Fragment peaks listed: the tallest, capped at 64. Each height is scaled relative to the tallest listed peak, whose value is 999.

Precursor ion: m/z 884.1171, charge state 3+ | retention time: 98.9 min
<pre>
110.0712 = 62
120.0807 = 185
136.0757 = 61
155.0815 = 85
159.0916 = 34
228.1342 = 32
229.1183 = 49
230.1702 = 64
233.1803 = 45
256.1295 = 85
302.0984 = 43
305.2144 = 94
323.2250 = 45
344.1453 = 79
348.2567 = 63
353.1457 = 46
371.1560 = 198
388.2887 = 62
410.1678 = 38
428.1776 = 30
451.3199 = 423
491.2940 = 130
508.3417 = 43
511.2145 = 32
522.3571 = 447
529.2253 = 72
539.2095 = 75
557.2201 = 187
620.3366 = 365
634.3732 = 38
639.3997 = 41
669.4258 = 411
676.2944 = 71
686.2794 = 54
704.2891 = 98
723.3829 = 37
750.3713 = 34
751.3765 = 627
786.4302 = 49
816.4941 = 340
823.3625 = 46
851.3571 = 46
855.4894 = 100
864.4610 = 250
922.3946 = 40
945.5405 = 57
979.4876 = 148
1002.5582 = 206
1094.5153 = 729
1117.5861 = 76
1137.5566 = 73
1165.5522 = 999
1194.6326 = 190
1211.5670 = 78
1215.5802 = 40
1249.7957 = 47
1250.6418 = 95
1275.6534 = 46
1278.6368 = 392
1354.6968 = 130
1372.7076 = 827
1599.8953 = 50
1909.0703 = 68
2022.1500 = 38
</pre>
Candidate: [TMTpro]-WEMLDDAIPGTDGEFFAK[TMTpro]
Confidence: high
Elemental formula: C109[13C]14H182N22[15N]4O36S; Calculated monoisotopic mass: 2649.3282 Da; Precursor error: +0.5 ppm; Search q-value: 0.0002; Observed mass: 2649.329 Da; Order not shown by the fragments: G10-T11
Identified fragments:
mz,ion
120.0807,imm. F
155.0815,int(PG)
159.0916,imm. W
229.1183,int(LD)
256.1295,int(PGT)
302.0984,int(DDA)
305.2144,whole tag
344.1453,int(LDD)
371.1560,int(PGTD)
428.1776,int(PGTDG)
451.3199,y1
491.2940,b1
522.3571,y2
557.2201,int(PGTDGE)
620.3366,b2
669.4258,y3
723.3829,a3
751.3765,b3
816.4941,y4
864.4610,b4
945.5405,y5
979.4876,b5
1002.5582,y6
1094.5153,b6
1117.5861,y7
1137.5566,a7
1165.5522,b7
1250.6418,a8
1275.6534,y9
1278.6368,b8
1354.6968,y10-H2O
1372.7076,y10

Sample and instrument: Taxon: Rattus norvegicus. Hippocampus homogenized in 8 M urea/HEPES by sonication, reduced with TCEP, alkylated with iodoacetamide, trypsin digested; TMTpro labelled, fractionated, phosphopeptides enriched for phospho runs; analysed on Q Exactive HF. Recorded for this sample: material: hippocampus; time: aged (70 weeks old at start); tmt mix: ethanol gavage and water gavage rats; fraction: 24. The proteins were cleaved with trypsin. Measurements were performed with Q Exactive HF as the instrument.